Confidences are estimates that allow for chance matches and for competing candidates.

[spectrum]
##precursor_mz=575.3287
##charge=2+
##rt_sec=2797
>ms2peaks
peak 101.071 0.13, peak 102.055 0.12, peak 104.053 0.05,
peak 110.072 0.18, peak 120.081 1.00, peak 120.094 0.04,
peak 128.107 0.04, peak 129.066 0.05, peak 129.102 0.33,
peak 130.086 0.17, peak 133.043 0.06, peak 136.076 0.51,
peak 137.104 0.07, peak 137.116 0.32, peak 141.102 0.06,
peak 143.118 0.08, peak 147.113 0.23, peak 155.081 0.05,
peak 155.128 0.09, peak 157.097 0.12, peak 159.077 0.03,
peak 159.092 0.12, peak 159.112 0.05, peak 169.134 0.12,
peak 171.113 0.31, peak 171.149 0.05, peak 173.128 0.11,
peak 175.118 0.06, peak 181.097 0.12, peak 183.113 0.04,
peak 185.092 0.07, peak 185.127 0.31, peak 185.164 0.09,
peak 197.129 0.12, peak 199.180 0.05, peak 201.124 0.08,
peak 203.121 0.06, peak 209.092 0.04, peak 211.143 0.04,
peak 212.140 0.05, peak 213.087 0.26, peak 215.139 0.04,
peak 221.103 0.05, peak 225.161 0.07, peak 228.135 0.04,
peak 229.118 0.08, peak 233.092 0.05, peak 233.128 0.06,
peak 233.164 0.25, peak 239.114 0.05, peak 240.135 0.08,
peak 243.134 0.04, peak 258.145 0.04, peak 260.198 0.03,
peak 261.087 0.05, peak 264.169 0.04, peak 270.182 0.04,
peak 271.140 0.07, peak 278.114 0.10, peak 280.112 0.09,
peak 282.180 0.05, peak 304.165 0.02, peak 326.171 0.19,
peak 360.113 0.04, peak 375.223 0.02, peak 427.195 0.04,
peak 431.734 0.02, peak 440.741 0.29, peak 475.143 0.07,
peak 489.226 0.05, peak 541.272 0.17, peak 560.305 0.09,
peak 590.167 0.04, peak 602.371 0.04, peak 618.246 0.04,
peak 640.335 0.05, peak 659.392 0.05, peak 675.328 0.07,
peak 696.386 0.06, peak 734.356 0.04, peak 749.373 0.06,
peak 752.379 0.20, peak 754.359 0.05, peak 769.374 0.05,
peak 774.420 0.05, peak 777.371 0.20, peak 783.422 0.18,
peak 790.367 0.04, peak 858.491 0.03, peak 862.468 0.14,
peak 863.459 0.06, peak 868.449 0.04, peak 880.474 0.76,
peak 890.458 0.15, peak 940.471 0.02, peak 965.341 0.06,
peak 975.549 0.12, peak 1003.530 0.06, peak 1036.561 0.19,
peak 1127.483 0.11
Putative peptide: IGVPSATEIIK with a sodium ion in place of a proton (+21.982 Da); the site is not settled
Estimated confidence: fairly high, 90%
Protein: Nucleolar RNA helicase 2 (DDX21, Q9NR30)
Organism: Homo sapiens
Annotated peaks:
- 147.11: y1
- 260.20: y2
- 696.39: y6
- 783.42: y7
- 880.47: y8
- 440.74: y8++
- 1036.56: y10
- 171.11: b2
- 270.18: b3
- 777.37: b8
- 890.46: b9
- 1003.53: b10
- 129.10: y1-H2O
- 130.09: y1-NH3
- 862.47: y8-H2O
- 431.73: y8-H2O++
- 143.12: a2
- 975.55: a10

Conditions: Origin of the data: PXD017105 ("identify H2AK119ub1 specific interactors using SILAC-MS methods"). The analysed material came from Homo sapiens. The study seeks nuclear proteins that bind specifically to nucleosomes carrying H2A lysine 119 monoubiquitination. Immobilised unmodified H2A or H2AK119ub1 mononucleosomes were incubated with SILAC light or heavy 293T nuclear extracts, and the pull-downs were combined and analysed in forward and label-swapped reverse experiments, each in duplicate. Recorded for this sample: strain: HEK293T; material: nuclear extract pull-down; extract: mononucleosome pull-down, in-gel digest; bait: H2AK119ub1 mononucleosome and unmodified H2A mononucleosome mixed. Digestion was done with trypsin. Instrument: Q Exactive; fragmentation: HCD.